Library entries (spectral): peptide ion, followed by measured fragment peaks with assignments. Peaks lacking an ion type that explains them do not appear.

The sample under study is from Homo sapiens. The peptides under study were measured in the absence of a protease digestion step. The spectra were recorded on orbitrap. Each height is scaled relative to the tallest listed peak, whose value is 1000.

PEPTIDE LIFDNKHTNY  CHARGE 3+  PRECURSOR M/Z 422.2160
[
[110.071, 47] Imm-H
[120.081, 1000] Imm-F
[136.076, 558] Imm-Y
[182.082, 129] y1
[199.181, 958] a2
[216.098, 90] internal TN
[227.176, 101] b2
[233.165, 204] internal IF-CO
[235.107, 104] internal FD-CO
[239.114, 41] internal HT
[243.145, 26] internal NK
[261.158, 23] internal IF
[263.102, 100] internal FD
[279.098, 50] y2-NH3
[296.124, 70] y2
[353.158, 24] internal HTN
[388.688, 61] y6++
[446.205, 49] y7++
[511.226, 58] y8-NH3++
[516.220, 55] y4-H2O
[534.231, 110] y4
[662.325, 59] y5
[776.372, 129] y6
[873.378, 61] y7-H2O
[874.365, 49] y7-NH3
[891.388, 225] y7
[1021.438, 36] y8-NH3
[1038.457, 488] y8
]
Reliability: almost certain

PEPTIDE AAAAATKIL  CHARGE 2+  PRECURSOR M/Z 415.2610
[
[86.096, 1000] Imm-L/I
[115.087, 398] a2
[132.102, 113] y1
[143.082, 504] b2
[214.118, 208] b3
[285.156, 53] b4
[301.187, 56] internal ATK
[315.167, 42] internal AAAT
[373.281, 60] y3
[474.328, 54] y4
[545.363, 181] y5
[616.401, 126] y6
[687.438, 98] y7
[698.420, 24] b8
]
Reliability: almost certain

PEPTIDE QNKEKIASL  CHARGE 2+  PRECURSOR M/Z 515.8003
[
[84.045, 224] Imm-E-H2O
[84.082, 1000] Imm-K-NH3
[86.097, 928] Imm-L/I
[87.056, 77] Imm-N
[101.071, 271] a1
[101.108, 41] Imm-K
[131.082, 85] internal AS-CO
[132.102, 464] y1
[159.077, 286] internal AS
[201.124, 117] y2-H2O
[219.134, 867] y2
[225.099, 144] b2-H2O
[226.082, 100] b2-NH3
[243.110, 105] b2
[258.145, 35] internal KE
[272.161, 108] y3-H2O
[290.172, 82] y3
[353.196, 59] b3-H2O
[482.236, 49] b4-H2O
[483.219, 132] b4-NH3
[531.351, 130] y5
[610.332, 61] b5-H2O
[611.319, 94] b5-NH3
[660.393, 161] y6
[724.396, 173] b6-NH3
[788.487, 187] y7
[794.447, 174] b7-H2O
[795.432, 237] b7-NH3
[881.484, 173] b8-H2O
[899.496, 95] b8
]
Reliability: almost certain

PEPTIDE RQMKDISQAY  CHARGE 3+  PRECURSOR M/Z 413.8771
[
[86.097, 318] Imm-L/I
[101.071, 84] Imm-Q
[112.088, 22] Imm-R-NH3
[136.076, 1000] Imm-Y
[173.129, 11] internal IS-CO
[182.081, 646] y1
[198.087, 14] internal SQ-H2O
[201.124, 72] internal IS
[216.098, 58] internal SQ
[229.119, 14] internal DI
[253.119, 55] y2
[285.168, 33] b2
[330.172, 17] b5++
[386.712, 10] b6++
[388.213, 29] a3
[416.208, 87] b3
[421.218, 11] b7-H2O++
[659.330, 103] b5
[1239.612, 278] prec
]
Reliability: almost certain

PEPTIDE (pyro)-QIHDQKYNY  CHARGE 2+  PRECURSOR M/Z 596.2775
[
[84.045, 32] a1
[84.082, 822] Imm-K-NH3
[86.097, 165] Imm-L/I
[88.040, 48] Imm-D
[110.072, 581] Imm-H
[136.076, 1000] Imm-Y
[182.082, 159] y1
[197.129, 67] a2
[278.114, 89] y2-H2O
[279.097, 100] y2-NH3
[296.125, 123] y2
[334.186, 112] a3
[362.184, 264] b3
[477.209, 280] b4
[494.234, 93] internal IHDQ
[605.269, 275] b5
[733.361, 83] b6
[830.378, 54] y6
[878.413, 89] b7-H2O
[896.419, 78] b7
]
Reliability: almost certain

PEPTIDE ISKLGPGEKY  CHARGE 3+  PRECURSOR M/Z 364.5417
[
[84.044, 46] Imm-E-H2O
[84.081, 254] Imm-K-NH3
[86.097, 1000] Imm-L/I
[102.055, 18] Imm-E
[127.087, 12] internal GP-CO
[136.076, 177] Imm-Y
[155.082, 27] internal GP
[171.113, 19] internal LG
[182.082, 89] y1
[198.124, 51] internal SK-H2O
[212.103, 11] internal GPG
[216.134, 189] internal SK
[242.187, 33] internal KL
[284.125, 49] internal PGE
[297.152, 21] y5++
[310.174, 100] y2
[311.208, 75] b3-H2O
[327.202, 24] b7++
[329.218, 77] b3
[341.146, 61] internal GPGE
[386.241, 25] internal SKLG
[412.219, 68] internal PGEK
[439.219, 12] y3
[446.250, 43] y8++
[496.238, 19] y4
[593.294, 106] y5
[632.309, 26] y6-H2O
[650.313, 253] y6
[763.398, 294] y7
[978.525, 237] y9
[1091.611, 146] prec
]
Reliability: almost certain